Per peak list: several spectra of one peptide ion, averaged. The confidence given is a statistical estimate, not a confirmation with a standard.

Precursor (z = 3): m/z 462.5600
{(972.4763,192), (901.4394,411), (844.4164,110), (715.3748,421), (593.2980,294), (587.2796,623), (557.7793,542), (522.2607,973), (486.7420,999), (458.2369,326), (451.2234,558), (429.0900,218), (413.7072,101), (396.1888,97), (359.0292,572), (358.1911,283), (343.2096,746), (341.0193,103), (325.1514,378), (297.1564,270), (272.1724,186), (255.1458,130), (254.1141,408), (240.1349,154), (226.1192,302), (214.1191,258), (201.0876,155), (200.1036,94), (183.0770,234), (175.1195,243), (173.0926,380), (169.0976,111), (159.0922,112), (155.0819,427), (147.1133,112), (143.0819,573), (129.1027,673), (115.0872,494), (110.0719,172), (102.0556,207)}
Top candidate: EAAAAAGEKEDAPR
Match confidence: 0.99
Runners-up: none
Modified residues: none | Theoretical neutral mass: 1384.6583 Da | Intensity explained: 77% | Order not shown by the fragments: E1-A2
Interpreted peaks:
m/z 102.06: a1
m/z 115.09: int(AA-CO)
m/z 143.08: int(AA)
m/z 169.10: int(AP)
m/z 173.09: a2
m/z 175.12: y1
m/z 183.08: b2-H2O
m/z 200.10: int(AAG)
m/z 201.09: b2
m/z 214.12: int(AAA)
m/z 254.11: b3-H2O
m/z 255.15: y2-NH3
m/z 272.17: y2
m/z 325.15: b4-H2O
m/z 343.21: y3
m/z 358.19: y6++
m/z 396.19: b5-H2O
m/z 413.71: y7-H2O++
m/z 451.22: y8++
m/z 458.24: y4
m/z 486.74: y9++
m/z 522.26: y10++
m/z 557.78: y11++
m/z 587.28: y5
m/z 593.30: y12++
m/z 715.37: y6
m/z 844.42: y7
m/z 901.44: y8
m/z 972.48: y9

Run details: The sample was obtained from Escherichia coli. Fragmentation | HCD.